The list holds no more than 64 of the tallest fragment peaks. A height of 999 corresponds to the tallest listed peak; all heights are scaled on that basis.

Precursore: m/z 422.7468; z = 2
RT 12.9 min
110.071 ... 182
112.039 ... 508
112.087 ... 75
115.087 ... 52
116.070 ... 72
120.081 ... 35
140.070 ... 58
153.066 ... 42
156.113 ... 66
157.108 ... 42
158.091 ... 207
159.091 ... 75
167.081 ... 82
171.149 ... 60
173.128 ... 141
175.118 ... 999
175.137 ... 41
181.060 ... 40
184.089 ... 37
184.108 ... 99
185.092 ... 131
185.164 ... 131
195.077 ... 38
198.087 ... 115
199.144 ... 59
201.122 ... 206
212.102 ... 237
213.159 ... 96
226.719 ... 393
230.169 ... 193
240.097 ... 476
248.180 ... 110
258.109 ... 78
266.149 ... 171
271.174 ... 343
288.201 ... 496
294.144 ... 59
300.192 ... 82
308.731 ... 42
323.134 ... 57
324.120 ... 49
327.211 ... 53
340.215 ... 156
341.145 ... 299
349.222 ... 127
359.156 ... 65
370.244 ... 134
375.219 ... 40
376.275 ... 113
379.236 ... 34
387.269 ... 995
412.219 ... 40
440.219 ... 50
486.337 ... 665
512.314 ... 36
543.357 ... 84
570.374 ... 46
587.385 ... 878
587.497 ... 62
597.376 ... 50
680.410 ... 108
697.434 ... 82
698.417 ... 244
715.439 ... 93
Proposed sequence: [Acetyl]-SQTVVLR
Probability: 90%
Other candidates: [Acetyl]-SQTVVIR [10%]
The I/L forms fit the peaks equally well.
Formula: C36H65N11O12; Precursor error: -2.8 ppm; Explained intensity: 65%; Backbone bonds with an ion: 6 of 6; Neutral mass: 843.479 Da
Annotated peaks, assuming the first:
112.09,imm(R-NH3)
157.11,y_1-H2O
158.09,y_1-NH3
171.15,internal VV-CO
173.13,internal TV-CO
175.12,y_1
185.16,internal VL-CO
199.14,internal VV
201.12,internal TV
213.16,internal VL
240.10,b_2-H2O
258.11,b_2
271.17,y_2-NH3
288.20,y_2
300.19,internal TVV
341.15,b_3-H2O
349.22,y_6-H2O^2+
359.16,b_3
370.24,y_3-NH3
387.27,y_3
486.34,y_4
587.39,y_5
697.43,y_6-H2O
698.42,y_6-NH3
715.44,y_6

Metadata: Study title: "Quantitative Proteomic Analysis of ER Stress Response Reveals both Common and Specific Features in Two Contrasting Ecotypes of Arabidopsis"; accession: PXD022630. Sample origin: Arabidopsis thaliana. Digestion protease: trypsin. These are HCD spectra acquired on Q Exactive.